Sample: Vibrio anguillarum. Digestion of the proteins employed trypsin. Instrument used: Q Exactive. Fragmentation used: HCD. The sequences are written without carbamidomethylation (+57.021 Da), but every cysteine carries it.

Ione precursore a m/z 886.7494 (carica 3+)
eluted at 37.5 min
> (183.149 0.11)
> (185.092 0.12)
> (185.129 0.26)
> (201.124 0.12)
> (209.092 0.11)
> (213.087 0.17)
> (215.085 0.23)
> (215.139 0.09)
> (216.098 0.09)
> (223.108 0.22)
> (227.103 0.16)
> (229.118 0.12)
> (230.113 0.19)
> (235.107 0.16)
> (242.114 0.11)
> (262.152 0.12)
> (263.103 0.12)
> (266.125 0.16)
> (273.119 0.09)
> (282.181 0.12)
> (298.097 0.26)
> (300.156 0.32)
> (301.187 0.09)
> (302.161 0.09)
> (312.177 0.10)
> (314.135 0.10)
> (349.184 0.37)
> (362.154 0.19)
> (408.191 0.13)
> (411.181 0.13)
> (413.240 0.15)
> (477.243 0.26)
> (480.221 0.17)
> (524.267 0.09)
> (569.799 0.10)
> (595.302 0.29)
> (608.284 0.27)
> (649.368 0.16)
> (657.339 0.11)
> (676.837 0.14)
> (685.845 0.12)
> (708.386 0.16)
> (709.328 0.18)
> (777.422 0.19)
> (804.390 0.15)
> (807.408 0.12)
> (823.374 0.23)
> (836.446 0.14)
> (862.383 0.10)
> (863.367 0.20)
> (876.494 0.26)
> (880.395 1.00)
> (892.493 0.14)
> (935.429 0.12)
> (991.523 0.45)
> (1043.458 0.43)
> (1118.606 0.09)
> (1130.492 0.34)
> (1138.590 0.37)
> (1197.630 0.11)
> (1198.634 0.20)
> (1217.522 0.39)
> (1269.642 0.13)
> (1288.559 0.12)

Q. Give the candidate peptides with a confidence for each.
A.
* AIDLVHQVDFMTASSYGNTMQSSR, almost certain

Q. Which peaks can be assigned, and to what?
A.
b2: 185.129
internal ID-CO: 201.124
internal NT: 216.098
internal ID: 229.118
internal DF-CO: 235.107
y2: 262.152
internal DF: 263.103
internal HQ: 266.125
internal GNT: 273.119
b3: 300.156
y3: 349.184
b4: 413.240
y4: 477.243
internal HQVD: 480.221
b10 2+: 569.799
y5: 608.284
b6: 649.368
b12-H2O 2+: 676.837
b12 2+: 685.845
y6: 709.328
b7: 777.422
y7: 823.374
y8-H2O: 862.383
y8-NH3: 863.367
b8: 876.494
y8: 880.395
b9: 991.523
y9: 1043.458
y10: 1130.492
b10: 1138.590
y11: 1217.522
b11: 1269.642
y12: 1288.559
Further peaks fit a co-eluting peptide: HCILAIQPDTEFTPPELDASSFHMGPELCTK (4+), giving b2 298.097, y3 408.191, b3 411.181, b4 524.267, b5 595.302, b6 708.386, y7 804.390, b7 836.446, y8 935.429